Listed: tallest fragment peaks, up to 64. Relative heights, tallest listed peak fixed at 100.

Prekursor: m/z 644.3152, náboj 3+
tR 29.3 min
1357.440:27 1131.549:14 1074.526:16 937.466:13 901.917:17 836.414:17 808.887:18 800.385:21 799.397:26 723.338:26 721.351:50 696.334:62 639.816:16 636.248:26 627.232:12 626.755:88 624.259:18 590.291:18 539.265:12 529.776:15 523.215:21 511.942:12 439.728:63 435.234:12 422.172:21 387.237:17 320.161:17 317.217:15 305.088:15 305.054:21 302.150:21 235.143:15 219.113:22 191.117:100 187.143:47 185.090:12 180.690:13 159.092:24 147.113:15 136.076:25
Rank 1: KWLEDQGHTLVTTC[+57.0215]DK (very strong)
Modifications: carbamidomethylation on C14
Formula: C83H131N23O28S
Theoretical neutral mass: 1929.9255 Da
Error: -0.9 ppm
From protein: Formate dehydrogenase (SMACR_02657, A0A8S9A2M9)
Position in protein: 106-121
Observed mass: 1929.924 Da
Labelled peaks: y6 (723.338), immonium W (159.092), y4 (523.215), b6 (800.385), y3 (422.172), y5 (624.259), y14^2 (808.887), y15^2 (901.917), y7 (836.414), y9 (1074.526), y1 (147.113), y10 (1131.549), y8 (937.466), b9-H2O^2 (539.265)

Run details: Species of origin: Sordaria macrospora. The sample: genotype: wild type; medium: SWG medium. Proteins were cut into peptides with trypsin. Acquired on Q Exactive HF with HCD.